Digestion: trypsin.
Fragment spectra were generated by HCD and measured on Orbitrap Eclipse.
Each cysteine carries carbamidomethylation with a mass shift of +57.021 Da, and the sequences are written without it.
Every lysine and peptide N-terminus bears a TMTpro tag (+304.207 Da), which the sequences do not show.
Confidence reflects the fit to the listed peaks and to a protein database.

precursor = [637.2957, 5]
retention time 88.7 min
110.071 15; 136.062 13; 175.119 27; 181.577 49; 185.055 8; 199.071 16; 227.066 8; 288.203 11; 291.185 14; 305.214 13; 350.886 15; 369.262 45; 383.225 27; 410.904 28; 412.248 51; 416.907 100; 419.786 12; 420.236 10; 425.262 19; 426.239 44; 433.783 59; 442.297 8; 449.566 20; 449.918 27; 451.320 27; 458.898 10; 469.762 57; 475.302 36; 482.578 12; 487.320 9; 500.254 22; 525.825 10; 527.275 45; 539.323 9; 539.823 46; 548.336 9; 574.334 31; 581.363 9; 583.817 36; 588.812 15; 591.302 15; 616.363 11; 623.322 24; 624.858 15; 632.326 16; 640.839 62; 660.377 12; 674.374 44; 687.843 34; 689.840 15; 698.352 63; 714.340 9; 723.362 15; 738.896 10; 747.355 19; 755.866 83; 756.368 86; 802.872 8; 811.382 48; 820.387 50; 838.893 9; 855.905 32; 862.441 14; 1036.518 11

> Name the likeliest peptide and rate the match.
  KET(ph)ES(ph)EAEDDNLDDLERHLR | very strong

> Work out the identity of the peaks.
mz,ion
175.119,y1 +R
288.203,y2 +L
425.262,y3 +H
581.363,y4 +R
291.185,y4 2+
412.248,y6 2+ +LE
469.762,y7 2+ +D
527.275,y8 2+ +D
583.817,y9 2+ +L
640.839,y10 2+ +N
698.352,y11 2+ +D
755.866,y12 2+ +D
820.387,y13 2+ +E
855.905,y14 2+ +A
369.262,b1 2+ +K
433.783,b2 2+ +E
588.812,b4 2+ +T(ph)E
1036.518,y8-NH3
632.326,y10-NH3 2+
689.840,y11-NH3 2+
747.355,y12-NH3 2+
811.382,y13-H2O 2+
475.302,b3-H3PO4 2+
539.823,b4-H3PO4 2+
623.322,b5-H3PO4 2+
687.843,b6-H3PO4 2+
723.362,b7-H3PO4 2+
110.071,Imm-H
305.214,cleaved tag
756.368,y12 2+ isotope

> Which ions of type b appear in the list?
b1, b2 and b4.